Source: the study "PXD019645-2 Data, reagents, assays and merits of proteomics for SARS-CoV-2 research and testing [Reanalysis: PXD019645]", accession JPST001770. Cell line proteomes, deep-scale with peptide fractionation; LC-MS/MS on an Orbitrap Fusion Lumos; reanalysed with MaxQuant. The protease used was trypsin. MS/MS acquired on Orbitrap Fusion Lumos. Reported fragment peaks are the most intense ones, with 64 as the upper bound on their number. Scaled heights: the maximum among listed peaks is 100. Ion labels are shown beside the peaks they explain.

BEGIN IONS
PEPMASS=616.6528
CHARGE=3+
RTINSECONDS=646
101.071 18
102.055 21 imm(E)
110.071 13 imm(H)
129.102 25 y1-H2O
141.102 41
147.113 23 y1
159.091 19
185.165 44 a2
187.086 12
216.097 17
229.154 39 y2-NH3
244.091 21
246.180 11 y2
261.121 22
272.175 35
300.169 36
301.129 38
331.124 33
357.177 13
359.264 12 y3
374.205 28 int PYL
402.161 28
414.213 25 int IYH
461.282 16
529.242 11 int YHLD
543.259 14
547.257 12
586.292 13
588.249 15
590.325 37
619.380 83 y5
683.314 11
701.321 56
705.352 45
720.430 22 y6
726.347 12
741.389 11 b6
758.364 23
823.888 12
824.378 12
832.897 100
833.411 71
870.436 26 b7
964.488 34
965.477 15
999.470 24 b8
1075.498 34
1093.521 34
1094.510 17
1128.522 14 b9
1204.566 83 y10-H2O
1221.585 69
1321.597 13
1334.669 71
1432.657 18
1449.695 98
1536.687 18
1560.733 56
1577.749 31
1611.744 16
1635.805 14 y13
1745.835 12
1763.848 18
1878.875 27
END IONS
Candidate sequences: {"VIYHLDEEETPYLVK": "near certain"}
Mods: none; Theoretical neutral mass: 1846.9353 Da; Precursor mass error: +0.7 ppm; Share of listed intensity explained: 28%; Cleavages seen: 9 of 14; Observed mass: 1846.937 Da; Order not shown by the fragments: V1-I2, Y3-D6, P11-Y12